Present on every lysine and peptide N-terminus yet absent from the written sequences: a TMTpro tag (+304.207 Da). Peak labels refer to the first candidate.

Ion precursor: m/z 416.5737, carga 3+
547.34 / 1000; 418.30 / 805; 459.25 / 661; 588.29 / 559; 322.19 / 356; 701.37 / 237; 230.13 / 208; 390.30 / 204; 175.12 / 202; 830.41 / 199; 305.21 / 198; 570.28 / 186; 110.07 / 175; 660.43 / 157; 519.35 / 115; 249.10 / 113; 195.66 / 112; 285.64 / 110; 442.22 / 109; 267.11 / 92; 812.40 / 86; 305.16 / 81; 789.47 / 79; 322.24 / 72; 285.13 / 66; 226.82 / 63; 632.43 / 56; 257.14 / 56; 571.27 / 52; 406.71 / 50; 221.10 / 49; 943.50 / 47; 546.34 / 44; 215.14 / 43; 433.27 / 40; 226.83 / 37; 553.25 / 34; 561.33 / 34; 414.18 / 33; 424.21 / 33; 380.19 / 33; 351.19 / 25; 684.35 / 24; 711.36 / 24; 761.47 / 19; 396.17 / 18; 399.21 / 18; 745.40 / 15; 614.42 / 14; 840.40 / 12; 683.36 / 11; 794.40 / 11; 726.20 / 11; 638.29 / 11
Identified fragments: 175.12 -> y1 +R | 322.19 -> y2 +F | 459.25 -> y3 +H | 230.13 -> y3++ | 588.29 -> y4 +E | 701.37 -> y5 +I | 351.19 -> y5++ | 830.41 -> y6 +E | 418.30 -> b1 +I | 547.34 -> b2 +E | 660.43 -> b3 +I | 789.47 -> b4 +E | 305.16 -> y2-NH3 | 442.22 -> y3-NH3 | 570.28 -> y4-H2O | 571.27 -> y4-NH3 | 285.64 -> y4-H2O++ | 683.36 -> y5-H2O | 684.35 -> y5-NH3 | 812.40 -> y6-H2O | 406.71 -> y6-H2O++ | 390.30 -> a1 | 519.35 -> a2 | 632.43 -> a3 | 761.47 -> a4 | 249.10 -> int. EH-H2O | 257.14 -> int. HF-CO | 267.11 -> int. EH | 285.13 -> int. HF | 380.19 -> int. IEH | 396.17 -> int. EHF-H2O | 414.18 -> int. EHF | 110.07 -> imm. H | 305.21 -> whole tag
Proposed peptide: IEIEHFR (0.99)
Mods: only the fixed ones
Calculated monoisotopic mass: 1246.6995 Da
Mass error: -0.2 ppm
Matched intensity: 90%
Precursor neutral mass: 1246.699 Da

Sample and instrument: Digestion protease: trypsin. What were the spectra measured on? Orbitrap Fusion Lumos.